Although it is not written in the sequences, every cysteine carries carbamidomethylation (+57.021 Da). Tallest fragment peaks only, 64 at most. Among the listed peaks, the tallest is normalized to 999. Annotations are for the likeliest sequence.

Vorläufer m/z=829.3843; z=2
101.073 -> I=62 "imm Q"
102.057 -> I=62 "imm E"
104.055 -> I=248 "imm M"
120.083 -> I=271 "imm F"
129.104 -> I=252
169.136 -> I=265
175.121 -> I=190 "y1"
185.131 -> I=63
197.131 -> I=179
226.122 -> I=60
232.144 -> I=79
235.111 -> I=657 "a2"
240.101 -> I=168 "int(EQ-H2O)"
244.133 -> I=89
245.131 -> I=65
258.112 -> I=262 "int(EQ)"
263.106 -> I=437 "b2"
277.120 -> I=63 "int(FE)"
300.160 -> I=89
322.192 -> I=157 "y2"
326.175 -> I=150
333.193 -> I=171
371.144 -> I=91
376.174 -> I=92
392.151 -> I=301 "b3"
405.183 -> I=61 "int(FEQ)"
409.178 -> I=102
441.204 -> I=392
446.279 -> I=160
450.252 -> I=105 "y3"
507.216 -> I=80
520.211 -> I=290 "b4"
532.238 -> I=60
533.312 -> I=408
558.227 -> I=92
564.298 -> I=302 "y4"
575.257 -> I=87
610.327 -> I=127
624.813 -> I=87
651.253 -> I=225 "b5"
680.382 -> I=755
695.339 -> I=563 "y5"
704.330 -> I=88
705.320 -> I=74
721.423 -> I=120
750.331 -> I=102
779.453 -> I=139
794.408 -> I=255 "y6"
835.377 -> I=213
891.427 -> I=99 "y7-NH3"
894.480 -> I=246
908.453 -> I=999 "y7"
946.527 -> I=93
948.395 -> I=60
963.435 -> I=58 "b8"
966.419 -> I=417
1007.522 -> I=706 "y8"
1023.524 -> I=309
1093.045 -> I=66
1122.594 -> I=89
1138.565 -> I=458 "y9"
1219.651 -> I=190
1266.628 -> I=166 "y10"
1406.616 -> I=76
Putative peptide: DFEQMVNVMNQFR
Estimated probability: 90%
Mods: none | Precursor mass error: +9.2 ppm | Explained intensity: 53% | Bond coverage: 11 of 12 | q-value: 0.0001 | Observed mass: 1656.754 Da | Residues the ladder does not order: D1-F2

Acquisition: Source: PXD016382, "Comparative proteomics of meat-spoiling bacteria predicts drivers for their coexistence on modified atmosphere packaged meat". Conditions of this sample: material: bacterial cells; medium: meat simulation medium; time: exponential growth phase. The proteins underwent trypsin digestion. MS instrument: Q Exactive HF-X | fragmentation: HCD.